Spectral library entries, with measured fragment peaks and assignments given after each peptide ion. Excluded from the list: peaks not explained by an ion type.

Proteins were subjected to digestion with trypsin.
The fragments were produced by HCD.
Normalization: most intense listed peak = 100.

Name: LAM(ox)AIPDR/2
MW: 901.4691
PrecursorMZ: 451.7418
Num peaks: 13
157.134 42 a2
175.119 100 y1
185.129 23 b2
290.118 10 int AM(ox)A
332.164 16 b3
370.173 16 y3-NH3
387.199 79 y3
500.283 22 y4
571.320 63 y5
654.358 40 y6-CH4SO
718.357 20 y6
725.395 18 y7-CH4SO
789.397 15 y7
Match confidence: very strong

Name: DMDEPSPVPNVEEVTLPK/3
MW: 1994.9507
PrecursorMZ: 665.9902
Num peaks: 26
129.103 43 y1-H2O
147.113 32 y1
167.082 30 int PS-H2O
169.134 48 int PV-CO
185.092 33 int PS
197.129 31 int PV
201.124 19 int VT
212.103 93 int PN
219.080 93 a2
226.155 21 y2-H2O
244.166 100 y2
245.077 46 int DE
247.075 50 b2
311.172 41 int VPN
362.102 51 b3
381.214 45 int PSPV
440.214 22 int PNVE
458.297 28 y4
491.145 39 b4
563.312 27 y10 2+
569.257 25 int PNVEE
686.408 27 y6
815.452 48 y7
914.518 25 y8
1028.563 26 y9
1125.618 59 y10
Match confidence: very strong